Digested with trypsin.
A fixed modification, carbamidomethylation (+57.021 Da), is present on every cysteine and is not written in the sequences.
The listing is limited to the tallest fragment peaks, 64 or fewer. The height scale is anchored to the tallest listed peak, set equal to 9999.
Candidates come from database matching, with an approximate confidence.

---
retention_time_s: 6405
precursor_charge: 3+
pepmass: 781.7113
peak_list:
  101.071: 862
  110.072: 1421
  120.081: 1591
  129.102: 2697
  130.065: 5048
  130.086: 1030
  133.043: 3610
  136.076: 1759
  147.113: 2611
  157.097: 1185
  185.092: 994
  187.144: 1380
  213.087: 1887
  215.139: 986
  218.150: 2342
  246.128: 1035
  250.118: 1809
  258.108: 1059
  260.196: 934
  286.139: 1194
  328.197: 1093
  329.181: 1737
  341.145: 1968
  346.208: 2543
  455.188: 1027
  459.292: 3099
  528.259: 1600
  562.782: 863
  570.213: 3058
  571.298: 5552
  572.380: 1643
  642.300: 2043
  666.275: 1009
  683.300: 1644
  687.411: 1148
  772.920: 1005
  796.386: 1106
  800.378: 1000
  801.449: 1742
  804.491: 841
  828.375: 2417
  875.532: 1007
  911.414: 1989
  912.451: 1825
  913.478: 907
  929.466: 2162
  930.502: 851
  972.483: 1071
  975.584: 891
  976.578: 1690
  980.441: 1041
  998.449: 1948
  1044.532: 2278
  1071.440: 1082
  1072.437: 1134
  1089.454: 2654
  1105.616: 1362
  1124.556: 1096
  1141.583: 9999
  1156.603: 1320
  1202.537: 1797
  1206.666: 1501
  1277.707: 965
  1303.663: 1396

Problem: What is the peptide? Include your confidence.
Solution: NYLHNWTCLPDQNDIIQAK, probability 99%

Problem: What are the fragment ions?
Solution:
101.071,imm Q
110.072,imm H
129.102,y1-H2O
130.086,y1-NH3
133.043,imm C(cam)
136.076,imm Y
147.113,y1
185.092,PD-CO internal
213.087,PD internal
218.150,y2
250.118,a2
328.197,y3-H2O
329.181,y3-NH3
341.145,PDQ internal
346.208,y3
455.188,PDQN internal
459.292,y4
528.259,b4
562.782,y10-NH3^2+
570.213,PDQND internal
571.298,y10^2+
572.380,y5
642.300,b5
683.300,PDQNDI internal
687.411,y6
801.449,y7
828.375,b6
911.414,b7-H2O
1044.532,y9
1071.440,b8-H2O
1072.437,b8-NH3
1089.454,b8
1124.556,y10-NH3
1141.583,y10
1202.537,b9

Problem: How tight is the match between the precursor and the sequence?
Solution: Expected m/z 781.7111; deviation +0.3 ppm.

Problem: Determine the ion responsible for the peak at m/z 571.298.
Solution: Assignment for m/z 571.298: y10^2+, i.e. the last 10 residues (PDQNDIIQAK), charge 2+.

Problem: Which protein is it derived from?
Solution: Nebulin (Neb, A0A571BF58), residues 4079 to 4097.